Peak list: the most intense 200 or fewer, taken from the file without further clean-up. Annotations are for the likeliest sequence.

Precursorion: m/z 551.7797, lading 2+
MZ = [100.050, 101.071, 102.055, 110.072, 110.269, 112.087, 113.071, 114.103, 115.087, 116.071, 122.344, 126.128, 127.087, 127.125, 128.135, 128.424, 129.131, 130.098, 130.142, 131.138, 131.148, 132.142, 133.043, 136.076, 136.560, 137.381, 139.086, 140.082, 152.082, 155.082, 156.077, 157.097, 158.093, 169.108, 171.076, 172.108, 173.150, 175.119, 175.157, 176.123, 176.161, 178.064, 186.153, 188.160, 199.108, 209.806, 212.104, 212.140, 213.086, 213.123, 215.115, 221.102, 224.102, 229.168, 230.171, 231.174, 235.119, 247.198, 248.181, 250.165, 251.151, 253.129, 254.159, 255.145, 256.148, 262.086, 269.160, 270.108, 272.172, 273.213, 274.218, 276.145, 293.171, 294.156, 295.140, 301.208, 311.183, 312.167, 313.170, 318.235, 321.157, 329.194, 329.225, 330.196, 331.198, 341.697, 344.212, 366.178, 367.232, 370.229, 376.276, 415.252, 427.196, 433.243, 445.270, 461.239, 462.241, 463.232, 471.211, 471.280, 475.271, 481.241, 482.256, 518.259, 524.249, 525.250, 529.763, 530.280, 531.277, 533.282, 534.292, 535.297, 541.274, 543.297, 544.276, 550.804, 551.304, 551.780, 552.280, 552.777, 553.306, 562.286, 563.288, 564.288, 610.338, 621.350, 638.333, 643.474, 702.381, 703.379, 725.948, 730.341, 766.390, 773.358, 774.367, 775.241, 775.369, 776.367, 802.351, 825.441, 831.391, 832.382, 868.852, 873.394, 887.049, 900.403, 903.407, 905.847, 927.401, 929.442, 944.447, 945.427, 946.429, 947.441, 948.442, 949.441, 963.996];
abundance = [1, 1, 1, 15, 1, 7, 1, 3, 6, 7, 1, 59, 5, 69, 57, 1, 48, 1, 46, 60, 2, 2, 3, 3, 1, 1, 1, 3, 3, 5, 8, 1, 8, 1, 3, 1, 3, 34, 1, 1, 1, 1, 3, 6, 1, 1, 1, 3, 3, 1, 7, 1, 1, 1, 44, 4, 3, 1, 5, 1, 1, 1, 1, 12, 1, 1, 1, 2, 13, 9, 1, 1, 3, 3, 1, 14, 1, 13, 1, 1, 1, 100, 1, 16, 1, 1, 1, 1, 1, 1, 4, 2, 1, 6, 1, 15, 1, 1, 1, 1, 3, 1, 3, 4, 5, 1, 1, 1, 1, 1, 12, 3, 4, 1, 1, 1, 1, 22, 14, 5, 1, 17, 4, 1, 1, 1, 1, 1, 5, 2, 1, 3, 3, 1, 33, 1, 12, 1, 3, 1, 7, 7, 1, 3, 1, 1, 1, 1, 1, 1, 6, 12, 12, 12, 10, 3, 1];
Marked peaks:
175.119,y1
272.172,y2
329.194,y3
541.274,y5
802.351,y7
301.208,b1
461.239,b2
562.286,b3
774.367,b5
831.391,b6
158.093,y1-NH3
255.145,y2-NH3
311.183,y3-H2O
312.167,y3-NH3
427.196,y4-NH3
524.249,y5-NH3
544.276,b3-H2O
273.213,a1
433.243,a2
534.292,a3
551.780,precursor++
127.087,internal GP-CO
155.082,internal GP
199.108,internal TP
213.086,internal PD
262.086,internal C[Carbamidomethyl]T
270.108,internal PDG
112.087,Imm-R-NH3
133.043,Imm-C(cam)
230.171,whole tag
126.128,reporter ion
127.125,reporter ion
128.135,reporter ion
129.131,reporter ion
130.142,reporter ion
131.138,reporter ion
131.148,reporter ion
132.142,reporter ion isotope
176.123,y1 isotope
231.174,whole tag isotope
256.148,y2-NH3 isotope
274.218,a1 isotope
313.170,y3-NH3 isotope
330.196,y3 isotope
331.198,y3 2nd isotope
462.241,b2 isotope
525.250,y5-NH3 isotope
535.297,a3 isotope
552.280,precursor++ isotope
552.777,precursor++ 2nd isotope
563.288,b3 isotope
564.288,b3 2nd isotope
775.369,b5 isotope
776.367,b5 2nd isotope
Likeliest peptide: [TMT6plex]-AC[Carbamidomethyl]TPDGPR
Confidence: near certain
Theoretical neutral mass: 1101.5440 Da | Mass error: +0.8 ppm | Matched intensity: 77% | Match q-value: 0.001 | Neutral mass: 1101.545 Da

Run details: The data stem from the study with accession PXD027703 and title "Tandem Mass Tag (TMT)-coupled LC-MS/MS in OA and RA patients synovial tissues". The biological source of the sample is Homo sapiens. The sample: run type: fraction series; material: synovial tissue; mixed groups: rheumatoid arthritis pools and osteoarthritis pools; extract: high pH reversed-phase peptide fraction. The proteins were cleaved with trypsin. MS/MS on Q Exactive, fragmentation by HCD.